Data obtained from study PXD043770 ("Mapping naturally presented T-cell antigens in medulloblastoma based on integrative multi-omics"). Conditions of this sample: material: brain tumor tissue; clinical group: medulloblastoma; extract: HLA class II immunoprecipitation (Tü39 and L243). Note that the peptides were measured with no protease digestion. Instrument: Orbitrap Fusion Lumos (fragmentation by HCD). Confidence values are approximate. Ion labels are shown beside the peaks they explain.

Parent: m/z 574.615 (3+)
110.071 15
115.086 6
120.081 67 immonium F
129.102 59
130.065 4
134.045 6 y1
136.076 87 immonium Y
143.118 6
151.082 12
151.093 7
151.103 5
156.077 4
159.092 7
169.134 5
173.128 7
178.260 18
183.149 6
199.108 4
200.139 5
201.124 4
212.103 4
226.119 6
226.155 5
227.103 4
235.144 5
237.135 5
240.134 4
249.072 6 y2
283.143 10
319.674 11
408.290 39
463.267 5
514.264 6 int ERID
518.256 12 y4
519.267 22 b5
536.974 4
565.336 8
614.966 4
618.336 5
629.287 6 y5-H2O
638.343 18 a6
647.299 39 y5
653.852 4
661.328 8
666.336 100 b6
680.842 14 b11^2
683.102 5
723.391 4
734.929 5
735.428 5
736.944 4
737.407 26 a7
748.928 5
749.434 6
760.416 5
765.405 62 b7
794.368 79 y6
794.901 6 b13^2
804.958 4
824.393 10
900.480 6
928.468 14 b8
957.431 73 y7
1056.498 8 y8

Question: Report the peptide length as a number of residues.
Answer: Length: 14 residues.

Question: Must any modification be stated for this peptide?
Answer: The answer is no.

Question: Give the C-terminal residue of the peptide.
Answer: D (aspartate).

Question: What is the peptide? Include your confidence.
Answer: SRGFAFVYFERIDD
Est. probability: 0.99

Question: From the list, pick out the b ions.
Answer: b5, b6, b7, b8, b11 and b13.

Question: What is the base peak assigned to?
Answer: The ion observed at m/z 666.336 is b6. It represents the first 6 residues (SRGFAF), charge 1+.

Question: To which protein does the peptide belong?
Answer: Transformer-2 protein homolog alpha (TRA2A, Q13595), residues 159 to 172.